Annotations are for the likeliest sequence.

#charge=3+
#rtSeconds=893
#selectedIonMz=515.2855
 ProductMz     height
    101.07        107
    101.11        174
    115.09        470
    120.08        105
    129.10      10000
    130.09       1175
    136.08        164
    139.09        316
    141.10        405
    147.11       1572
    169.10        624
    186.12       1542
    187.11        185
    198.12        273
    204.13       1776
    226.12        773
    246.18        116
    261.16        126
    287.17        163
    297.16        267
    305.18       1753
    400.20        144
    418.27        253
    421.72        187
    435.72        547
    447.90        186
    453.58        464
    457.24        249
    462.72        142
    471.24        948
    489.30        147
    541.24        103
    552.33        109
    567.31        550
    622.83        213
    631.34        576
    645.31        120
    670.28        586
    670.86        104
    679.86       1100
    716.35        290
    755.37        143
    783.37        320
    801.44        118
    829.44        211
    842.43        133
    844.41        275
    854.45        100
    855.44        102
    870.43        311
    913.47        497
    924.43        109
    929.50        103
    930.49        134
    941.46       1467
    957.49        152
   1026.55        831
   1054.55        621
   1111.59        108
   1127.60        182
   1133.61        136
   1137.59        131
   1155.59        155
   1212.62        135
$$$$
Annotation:
- 147.11: y1 +K
- 204.13: y2 +G
- 305.18: y3 +T
- 418.27: y4 +I
- 489.30: y5 +A
- 1133.61: y11
- 567.31: y11++
- 631.34: y12++ +Q
- 679.86: y13++ +P
- 453.58: y13+++
- 186.12: b2 +GK
- 670.86: b13++
- 129.10: y1-H2O
- 130.09: y1-NH3
- 187.11: y2-NH3
- 287.17: y3-H2O
- 622.83: y12-NH3++
- 169.10: b2-NH3
- 297.16: internal PQA
- 552.33: internal PQAVR
- 101.07: Q immonium
- 101.11: K immonium
Assignment: GKPQAVRC(cam)SAAITGK [99%]
Mods: carbamidomethylation on C8
Molecular formula: C64H114N22O20S
Monoisotopic mass: 1542.8300 Da
Error: +3.0 ppm
Bonds covered: 8 of 14
From protein: Calcium-activated chloride channel regulator 1 (Clca1, Q9D7Z6)
Residues: 180-194
Species: Mus musculus
Order not shown by the fragments: G1-K2, A5-A10

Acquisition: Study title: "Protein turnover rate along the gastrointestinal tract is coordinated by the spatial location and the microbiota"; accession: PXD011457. The sample under study is from Mus musculus. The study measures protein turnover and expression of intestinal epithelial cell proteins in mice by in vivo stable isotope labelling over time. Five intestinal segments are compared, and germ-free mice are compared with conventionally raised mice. Conditions of this sample: fraction: SAX fraction pH 11. For digestion, trypsin was used. Fragmented using HCD.